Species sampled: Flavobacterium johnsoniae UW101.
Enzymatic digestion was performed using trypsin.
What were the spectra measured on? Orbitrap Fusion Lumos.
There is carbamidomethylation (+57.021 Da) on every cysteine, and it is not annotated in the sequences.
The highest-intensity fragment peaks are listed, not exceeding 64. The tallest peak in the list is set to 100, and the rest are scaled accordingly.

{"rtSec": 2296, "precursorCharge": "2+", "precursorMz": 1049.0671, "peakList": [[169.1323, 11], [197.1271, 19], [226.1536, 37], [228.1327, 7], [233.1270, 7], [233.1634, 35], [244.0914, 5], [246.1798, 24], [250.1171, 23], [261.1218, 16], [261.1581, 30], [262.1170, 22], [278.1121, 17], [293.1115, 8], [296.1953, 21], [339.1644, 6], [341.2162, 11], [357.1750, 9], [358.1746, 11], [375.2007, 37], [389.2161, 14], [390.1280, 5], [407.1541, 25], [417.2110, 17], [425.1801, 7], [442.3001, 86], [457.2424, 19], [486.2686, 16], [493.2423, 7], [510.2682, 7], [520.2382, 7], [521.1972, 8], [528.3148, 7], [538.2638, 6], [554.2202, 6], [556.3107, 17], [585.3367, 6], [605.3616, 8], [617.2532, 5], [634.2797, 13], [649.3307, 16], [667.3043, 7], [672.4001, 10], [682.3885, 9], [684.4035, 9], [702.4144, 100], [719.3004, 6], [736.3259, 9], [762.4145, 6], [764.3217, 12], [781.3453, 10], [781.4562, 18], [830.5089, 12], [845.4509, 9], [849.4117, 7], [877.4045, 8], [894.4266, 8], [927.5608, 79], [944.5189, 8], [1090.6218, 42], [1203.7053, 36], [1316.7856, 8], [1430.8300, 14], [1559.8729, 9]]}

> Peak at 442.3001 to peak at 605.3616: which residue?
The interval measures 163.0615 and matches tyrosine (Y), residue mass 163.0633.

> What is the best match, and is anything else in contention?
LFNYENILYPKPYPVVK (firm)

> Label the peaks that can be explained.
y2	246.1798
y4	442.3001
y5	605.3616
y6	702.4144
y7	830.5089
y8	927.5608
y9	1090.6218
y10	1203.7053
y11	1316.7856
y12	1430.8300
y13	1559.8729
b2	261.1581
b3	375.2007
b4	538.2638
b5	667.3043
b6	781.3453
b7	894.4266
b3-NH3	358.1746
b6-NH3	764.3217
b7-NH3	877.4045
a2	233.1634
a4	510.2682
internal-PV-CO	169.1323
internal-PV	197.1271
internal-PK	226.1536
internal-NI	228.1327
internal-YP-CO	233.1270
internal-EN	244.0914
internal-NY-CO	250.1171
internal-YP	261.1218
internal-FN	262.1170
internal-NY	278.1121
internal-YE	293.1115
internal-PVV	296.1953
internal-ENI-H2O	339.1644
internal-NIL	341.2162
internal-ENI	357.1750
internal-YPK	389.2161
internal-NYE	407.1541
internal-FNY	425.1801
internal-PYPV	457.2424
internal-YPKP	486.2686
internal-YENI	520.2382
internal-NYEN	521.1972
internal-FNYE	554.2202
internal-PYPVV	556.3107
internal-PKPYPV	682.3885

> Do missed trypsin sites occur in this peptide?
The peptide contains none.

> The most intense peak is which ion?
For m/z 702.4144, the assignment is y6: the last 6 residues (PYPVVK), charge 1+.

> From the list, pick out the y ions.
y2, y4, y5, y6, y7, y8, y9, y10, y11, y12 and y13.